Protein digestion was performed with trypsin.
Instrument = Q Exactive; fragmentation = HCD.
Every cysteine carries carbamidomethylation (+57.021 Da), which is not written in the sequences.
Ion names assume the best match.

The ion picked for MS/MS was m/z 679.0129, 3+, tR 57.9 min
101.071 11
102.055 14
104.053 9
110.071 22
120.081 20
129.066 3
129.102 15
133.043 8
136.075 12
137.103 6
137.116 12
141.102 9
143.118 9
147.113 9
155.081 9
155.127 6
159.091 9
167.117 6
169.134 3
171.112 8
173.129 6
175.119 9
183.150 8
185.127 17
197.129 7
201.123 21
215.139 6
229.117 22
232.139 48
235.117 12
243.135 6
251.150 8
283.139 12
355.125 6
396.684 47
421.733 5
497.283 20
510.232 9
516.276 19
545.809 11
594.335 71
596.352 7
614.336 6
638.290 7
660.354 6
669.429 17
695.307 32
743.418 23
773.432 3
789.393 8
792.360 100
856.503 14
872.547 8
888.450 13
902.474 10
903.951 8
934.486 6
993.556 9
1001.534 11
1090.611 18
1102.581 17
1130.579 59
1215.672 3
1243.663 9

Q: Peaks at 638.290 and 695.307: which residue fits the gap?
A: The distance between the peaks is 57.017, which fits the residue mass of glycine (G), 57.021.

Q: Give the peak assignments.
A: {"175.119": "y1 +R", "232.139": "y2 +G", "510.232": "y4 +YD", "638.290": "y5 +Q", "695.307": "y6 +G", "792.360": "y7 +P", "396.684": "y7^2", "903.951": "y15^2", "229.117": "b2 +VE", "888.450": "b7", "1001.534": "b8 +L", "1130.579": "b9 +E", "1243.663": "b10 +I", "201.123": "a2", "1102.581": "a9", "1215.672": "a10", "155.081": "int(PG)", "215.139": "int(EL-CO)", "243.135": "int(EL)", "283.139": "int(PGQ)", "101.071": "imm(Q)", "102.055": "imm(E)", "120.081": "imm(F)", "136.075": "imm(Y)"}

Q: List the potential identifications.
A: VEFLRNELEIPGQYDGR [0.99]

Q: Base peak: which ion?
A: The peak at m/z 792.360 is the ion y7, which here means the last 7 residues (PGQYDGR), charge 1+.

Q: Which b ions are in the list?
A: b2, b7, b8, b9 and b10.

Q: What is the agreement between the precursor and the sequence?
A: The calculated value is m/z 679.0130, and the resulting error is -0.1 ppm.